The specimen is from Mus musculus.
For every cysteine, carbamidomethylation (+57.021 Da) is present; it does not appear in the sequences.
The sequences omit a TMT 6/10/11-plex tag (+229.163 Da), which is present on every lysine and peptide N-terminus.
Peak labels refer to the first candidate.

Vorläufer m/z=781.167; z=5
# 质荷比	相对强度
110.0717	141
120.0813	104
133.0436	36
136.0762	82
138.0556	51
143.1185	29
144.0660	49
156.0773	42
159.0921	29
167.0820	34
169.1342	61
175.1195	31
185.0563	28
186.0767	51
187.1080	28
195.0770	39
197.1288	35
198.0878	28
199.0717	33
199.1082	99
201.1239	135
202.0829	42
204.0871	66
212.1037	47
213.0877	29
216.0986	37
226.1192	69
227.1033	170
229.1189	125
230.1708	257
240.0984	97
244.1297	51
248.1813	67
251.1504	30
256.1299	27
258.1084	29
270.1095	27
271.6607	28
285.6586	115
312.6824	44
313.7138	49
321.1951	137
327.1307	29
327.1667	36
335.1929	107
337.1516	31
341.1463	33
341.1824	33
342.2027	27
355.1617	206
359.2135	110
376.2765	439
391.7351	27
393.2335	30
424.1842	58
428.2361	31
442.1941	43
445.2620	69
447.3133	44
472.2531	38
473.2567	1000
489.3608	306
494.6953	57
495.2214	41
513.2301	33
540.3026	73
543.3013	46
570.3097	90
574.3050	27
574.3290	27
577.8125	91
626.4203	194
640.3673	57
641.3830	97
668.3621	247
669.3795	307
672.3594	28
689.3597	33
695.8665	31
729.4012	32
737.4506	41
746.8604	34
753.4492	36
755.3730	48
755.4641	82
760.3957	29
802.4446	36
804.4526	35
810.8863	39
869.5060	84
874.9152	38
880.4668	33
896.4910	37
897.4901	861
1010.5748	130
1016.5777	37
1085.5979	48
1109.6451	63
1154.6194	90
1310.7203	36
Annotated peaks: none made
Possible sequences: no confident match